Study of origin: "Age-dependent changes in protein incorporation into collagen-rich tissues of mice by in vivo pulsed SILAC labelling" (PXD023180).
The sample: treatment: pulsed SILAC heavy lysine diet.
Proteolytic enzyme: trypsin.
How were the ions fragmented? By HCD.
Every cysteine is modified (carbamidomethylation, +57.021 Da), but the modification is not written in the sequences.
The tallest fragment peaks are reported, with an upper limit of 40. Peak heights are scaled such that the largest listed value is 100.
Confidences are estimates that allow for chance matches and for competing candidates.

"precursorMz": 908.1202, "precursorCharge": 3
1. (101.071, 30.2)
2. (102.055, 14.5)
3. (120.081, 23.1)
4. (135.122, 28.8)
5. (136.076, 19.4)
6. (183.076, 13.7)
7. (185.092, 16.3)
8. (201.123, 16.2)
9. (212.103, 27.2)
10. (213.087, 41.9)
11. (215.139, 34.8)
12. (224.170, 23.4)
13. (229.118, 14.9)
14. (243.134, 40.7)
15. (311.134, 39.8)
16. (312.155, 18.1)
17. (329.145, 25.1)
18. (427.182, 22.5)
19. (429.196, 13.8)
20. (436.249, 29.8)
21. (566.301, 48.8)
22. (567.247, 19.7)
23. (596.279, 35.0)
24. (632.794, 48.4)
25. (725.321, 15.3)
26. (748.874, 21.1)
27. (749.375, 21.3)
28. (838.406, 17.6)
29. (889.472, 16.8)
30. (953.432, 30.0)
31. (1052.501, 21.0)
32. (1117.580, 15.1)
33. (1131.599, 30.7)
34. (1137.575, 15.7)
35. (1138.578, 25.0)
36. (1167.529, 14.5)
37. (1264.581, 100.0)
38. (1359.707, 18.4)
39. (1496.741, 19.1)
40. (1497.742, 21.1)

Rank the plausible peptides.
LEGELK(+6)GPSVDVEVPDVDLECPDAK(+6)
Match probability: 99%
Other contenders: n/a

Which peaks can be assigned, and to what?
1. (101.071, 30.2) unassigned
2. (102.055, 14.5) imm(E)
3. (120.081, 23.1) unassigned
4. (135.122, 28.8) y1-H2O
5. (136.076, 19.4) unassigned
6. (183.076, 13.7) unassigned
7. (185.092, 16.3) internal PS
8. (201.123, 16.2) internal VE-CO
9. (212.103, 27.2) unassigned
10. (213.087, 41.9) internal PD
11. (215.139, 34.8) a2
12. (224.170, 23.4) y2
13. (229.118, 14.9) internal VE
14. (243.134, 40.7) b2
15. (311.134, 39.8) unassigned
16. (312.155, 18.1) internal VPD
17. (329.145, 25.1) unassigned
18. (427.182, 22.5) internal PDVD
19. (429.196, 13.8) b4
20. (436.249, 29.8) y4
21. (566.301, 48.8) b11++
22. (567.247, 19.7) unassigned
23. (596.279, 35.0) y5
24. (632.794, 48.4) y11++
25. (725.321, 15.3) y6
26. (748.874, 21.1) unassigned
27. (749.375, 21.3) unassigned
28. (838.406, 17.6) y7
29. (889.472, 16.8) unassigned
30. (953.432, 30.0) y8
31. (1052.501, 21.0) y9
32. (1117.580, 15.1) unassigned
33. (1131.599, 30.7) b11
34. (1137.575, 15.7) unassigned
35. (1138.578, 25.0) y21-H2O++
36. (1167.529, 14.5) y10
37. (1264.581, 100.0) y11
38. (1359.707, 18.4) b13
39. (1496.741, 19.1) unassigned
40. (1497.742, 21.1) unassigned

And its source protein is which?
AHNAK nucleoprotein (Ahnak, E9Q616), residues 1992 to 2016.